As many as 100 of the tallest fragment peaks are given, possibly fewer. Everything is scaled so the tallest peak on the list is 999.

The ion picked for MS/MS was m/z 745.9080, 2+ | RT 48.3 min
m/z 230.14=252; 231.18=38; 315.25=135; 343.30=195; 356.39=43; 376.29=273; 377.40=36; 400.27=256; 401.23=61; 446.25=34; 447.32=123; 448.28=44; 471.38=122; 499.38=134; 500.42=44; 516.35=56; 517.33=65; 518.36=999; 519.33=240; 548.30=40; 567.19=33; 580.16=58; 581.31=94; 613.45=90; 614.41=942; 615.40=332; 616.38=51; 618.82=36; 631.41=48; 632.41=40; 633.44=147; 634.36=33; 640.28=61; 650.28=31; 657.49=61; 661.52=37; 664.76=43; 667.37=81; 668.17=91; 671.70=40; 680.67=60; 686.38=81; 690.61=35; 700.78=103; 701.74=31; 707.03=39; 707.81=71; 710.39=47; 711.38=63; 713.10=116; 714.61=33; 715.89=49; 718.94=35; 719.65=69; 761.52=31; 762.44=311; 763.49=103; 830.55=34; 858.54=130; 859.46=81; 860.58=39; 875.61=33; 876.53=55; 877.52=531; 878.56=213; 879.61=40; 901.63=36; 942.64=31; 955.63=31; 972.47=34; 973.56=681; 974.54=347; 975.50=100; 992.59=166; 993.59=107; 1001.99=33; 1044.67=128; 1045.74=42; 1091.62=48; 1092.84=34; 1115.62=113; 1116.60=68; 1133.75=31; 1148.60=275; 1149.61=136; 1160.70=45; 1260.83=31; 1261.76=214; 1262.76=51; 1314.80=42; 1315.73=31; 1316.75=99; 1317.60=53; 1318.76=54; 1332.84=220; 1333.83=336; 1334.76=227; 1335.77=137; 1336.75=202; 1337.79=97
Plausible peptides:
1. [TMT6plex]-LGVDDEDAAK[TMT6plex] 99%
Elemental formula: C58[13C]8H109N13[15N]2O23
Calculated monoisotopic mass: 1489.8030 Da
Error: -1.0 ppm
Intensity explained: 62%
Cleavages seen: 9 of 9
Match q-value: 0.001
Protein match: Uncharacterized protein (PCAL00307_LOCUS5797, A0A7S3ZQA9)
Species: Pelagomonas calceolata
Observed mass: 1489.801 Da
Residues the ladder does not order: none
Matched peaks:
- y3, 518.36
- b4, 614.41
- b7, 973.56
- y6, 877.52
- b7 13C, 974.54
- b4 13C, 615.40
- y5, 762.44
- y9, 1148.60
- y1, 376.29
- b2, 400.27
- y3 13C, 519.33
- y6 13C, 878.56
- b1, 343.30
- y7, 992.59
- y4, 633.44
- y9 13C, 1149.61
- a1, 315.25
- b3, 499.38
- b6, 858.54
- b8, 1044.67
- y2, 447.32
- a3, 471.38
- b9, 1115.62
- y7 13C, 993.59
- y5 13C, 763.49
- b9 13C, 1116.60
- b5-H2O, 711.38
- b2 13C, 401.23
- y8, 1091.62
- y2 13C, 448.28
- b8 13C, 1045.74
- y1 13C, 377.40
- y4 13C, 634.36

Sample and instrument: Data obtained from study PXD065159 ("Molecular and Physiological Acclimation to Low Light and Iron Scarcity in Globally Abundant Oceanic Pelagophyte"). The origin of the sample is Pelagomonas calceolata. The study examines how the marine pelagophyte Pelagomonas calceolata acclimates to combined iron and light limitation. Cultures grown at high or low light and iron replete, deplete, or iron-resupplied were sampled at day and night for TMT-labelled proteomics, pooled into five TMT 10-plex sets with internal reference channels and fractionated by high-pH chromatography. Cell pellets lysed, proteins reduced, alkylated, trypsin digested, C18 desalted, TMT10plex labelled with pooled reference channels, five sets fractionated by high-pH C18 and analysed on an LTQ Orbitrap Velos. The sample: strain: CCMP1756; material: cells; medium: Aquil synthetic seawater; mixed conditions: iron replete, deplete and resupply at high and low light, day and night, plus pooled reference; fraction: 10. The proteins underwent trypsin digestion. Peptides were fragmented with CID and the spectra were recorded on LTQ Orbitrap Velos. Fragment tolerance: 0.5 m/z.